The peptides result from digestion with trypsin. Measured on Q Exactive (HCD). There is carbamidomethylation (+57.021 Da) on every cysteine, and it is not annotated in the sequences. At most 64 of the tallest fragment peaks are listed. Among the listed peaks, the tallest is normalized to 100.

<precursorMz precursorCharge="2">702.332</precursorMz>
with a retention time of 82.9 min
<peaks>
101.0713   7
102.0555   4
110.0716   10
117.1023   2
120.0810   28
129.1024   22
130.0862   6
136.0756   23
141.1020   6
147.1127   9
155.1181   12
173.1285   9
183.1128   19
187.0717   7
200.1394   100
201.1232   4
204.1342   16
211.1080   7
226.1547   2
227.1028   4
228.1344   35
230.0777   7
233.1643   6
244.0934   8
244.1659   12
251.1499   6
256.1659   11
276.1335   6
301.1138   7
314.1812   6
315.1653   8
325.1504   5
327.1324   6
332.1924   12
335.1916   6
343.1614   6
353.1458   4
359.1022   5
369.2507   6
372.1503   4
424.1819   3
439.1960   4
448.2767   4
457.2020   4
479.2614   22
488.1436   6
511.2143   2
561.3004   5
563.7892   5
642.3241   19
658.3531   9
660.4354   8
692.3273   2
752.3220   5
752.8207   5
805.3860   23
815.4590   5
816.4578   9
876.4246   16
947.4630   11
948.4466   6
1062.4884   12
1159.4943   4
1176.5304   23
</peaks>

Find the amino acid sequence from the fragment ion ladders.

Precursor record: m/z 702.332 | charge 2+ | neutral mass 1402.649 Da.

Beginning at water plus a proton (19.018), read the y ions from the C-terminus:
y1 147.1127: +128.0949 = K
y2 204.1342: +57.0215 = G
y3 332.1924: +128.0582 = Q
y4 479.2614: +147.0690 = F
y5 642.3241: +163.0627 = Y
y6 805.3860: +163.0619 = Y
y7 876.4246: +71.0386 = A
y8 947.4630: +71.0384 = A
y9 1062.4884: +115.0254 = D
y10 1176.5304: +114.0420 = N
Last y ion to MH+: 227.13 = perhaps A + R, or L/I + N, or Q + V (order unknown)

Take a proton (1.007) as the start and read the b series from the N-terminus:
b2 228.1344: +227.1271 = perhaps A + R, or L/I + N, or Q + V (order unknown)
b4 457.2020: +229.0676 = perhaps D + N (order unknown)

So far the sequence reads (227.1271 Da)NDAAYYFQGK, with masses in place of the unread parts.

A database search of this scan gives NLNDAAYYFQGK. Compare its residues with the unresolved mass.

Gap 227.1271 -> NL (227.127)
The peptide's calculated mass is 1402.652 Da.

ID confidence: 99%
Labelled peaks: a2+ = 200.1394, b2+ = 228.1344, imm(F) = 120.0810, y10+ = 1176.5304, y6+ = 805.3860, imm(Y) = 136.0756, y1-H2O+ = 129.1024, y4+ = 479.2614, y5+ = 642.3241, y7+ = 876.4246, y2+ = 204.1342, y3+ = 332.1924, y9+ = 1062.4884, y8+ = 947.4630, y1+ = 147.1127, y3-NH3+ = 315.1653, internal DA = 187.0717, internal NDA = 301.1138, internal ND = 230.0777, b2-NH3+ = 211.1080, imm(Q) = 101.0713, internal YY = 327.1324, internal LND = 343.1614, internal FQ = 276.1335, a3+ = 314.1812, y1-NH3+ = 130.0862, b3-NH3+ = 325.1504, internal NDAA = 372.1503, b4+ = 457.2020, b4-H2O+ = 439.1960, y10-NH3+ = 1159.4943, b5-NH3+ = 511.2143